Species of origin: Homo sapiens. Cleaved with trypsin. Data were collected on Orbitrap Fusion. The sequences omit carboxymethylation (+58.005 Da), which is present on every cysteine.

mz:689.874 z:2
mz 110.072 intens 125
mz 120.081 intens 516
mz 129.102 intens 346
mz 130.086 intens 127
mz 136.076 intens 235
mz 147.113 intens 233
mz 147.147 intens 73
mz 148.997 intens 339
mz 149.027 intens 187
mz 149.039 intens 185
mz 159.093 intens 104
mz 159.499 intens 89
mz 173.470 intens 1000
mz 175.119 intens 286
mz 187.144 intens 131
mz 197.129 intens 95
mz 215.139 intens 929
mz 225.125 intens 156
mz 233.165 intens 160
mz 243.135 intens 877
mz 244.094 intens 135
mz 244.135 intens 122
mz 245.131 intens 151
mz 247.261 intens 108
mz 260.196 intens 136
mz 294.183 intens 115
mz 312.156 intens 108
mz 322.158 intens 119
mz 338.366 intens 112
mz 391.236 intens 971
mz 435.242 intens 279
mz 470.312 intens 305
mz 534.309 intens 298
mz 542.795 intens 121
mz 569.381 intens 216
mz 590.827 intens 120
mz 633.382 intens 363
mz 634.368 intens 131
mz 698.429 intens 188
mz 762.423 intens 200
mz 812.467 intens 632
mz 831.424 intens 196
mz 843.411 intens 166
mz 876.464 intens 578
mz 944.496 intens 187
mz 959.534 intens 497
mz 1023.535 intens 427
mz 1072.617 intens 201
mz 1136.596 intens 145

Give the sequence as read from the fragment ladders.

Precursor m/z 689.874, charge 2+, neutral mass 1377.733 Da.

y ladder as read from the C-terminus, with water plus a proton (19.018) as the base:
y1 175.119: +156.101 = R
y2 322.158: +147.039 = M(+15.99)
y3 435.242: +113.084 = L/I
y4 534.309: +99.067 = V
y5 633.382: +99.073 = V
y6 762.423: +129.041 = E
y7 876.464: +114.041 = N
y8 1023.535: +147.071 = F
Subtracting the last y ion from MH+: 355.21 = an unresolved gap

Putting the steps together: <gap 355.21>FNEVVLM[Oxidation]R. This is not a full sequence. L stands for leucine or isoleucine, which have the same mass.

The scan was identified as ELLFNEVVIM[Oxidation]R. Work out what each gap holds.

Gap 355.21 -> ELL (355.211)
The peptide's calculated mass is 1377.733 Da.

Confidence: 99%
Explained peaks: F immonium at 120.081; y1 at 175.119; a2 at 215.139; b2-H2O at 225.125; b2 at 243.135; y2 at 322.158; y3 at 435.242; y4-CH4SO at 470.312; y4 at 534.309; y5-CH4SO at 569.381; y5 at 633.382; y6 at 762.423; y7-CH4SO at 812.467; y7 at 876.464; y8-CH4SO at 959.534; y8 at 1023.535; y9-CH4SO at 1072.617